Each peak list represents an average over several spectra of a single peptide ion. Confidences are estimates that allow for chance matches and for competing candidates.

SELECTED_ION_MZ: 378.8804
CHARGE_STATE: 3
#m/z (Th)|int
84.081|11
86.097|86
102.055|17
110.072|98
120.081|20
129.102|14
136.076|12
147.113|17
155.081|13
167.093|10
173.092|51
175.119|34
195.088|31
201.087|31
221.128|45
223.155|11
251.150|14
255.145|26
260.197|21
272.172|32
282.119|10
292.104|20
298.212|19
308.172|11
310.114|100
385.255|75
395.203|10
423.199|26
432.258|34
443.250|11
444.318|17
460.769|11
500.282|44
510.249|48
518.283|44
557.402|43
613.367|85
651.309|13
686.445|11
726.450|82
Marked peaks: 175.119 -> y1 +R, 272.172 -> y2 +P, 385.255 -> y3 +L, 500.282 -> y4 +D, 613.367 -> y5 +L, 726.450 -> y6 +L, 432.258 -> y7 2+ +H, 460.769 -> y8 2+ +G, 518.283 -> y9 2+ +D, 255.145 -> y2-NH3, 167.093 -> internal-GH-CO, 195.088 -> internal-GH, 223.155 -> internal-HL-CO, 251.150 -> internal-HL, 308.172 -> internal-GHL, 310.114 -> internal-DGH, 423.199 -> internal-DGHL, 86.097 -> immonium L/I, 110.072 -> immonium H
Ranking: {"VDGHLLDLPR": "secure"}
Theoretical neutral mass: 1133.6193 Da
Explained intensity: 65%
Species: Escherichia coli
Residues whose order the peaks leave open: none

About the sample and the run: In terms of species, the sample is from Escherichia coli. Fragmentation | HCD.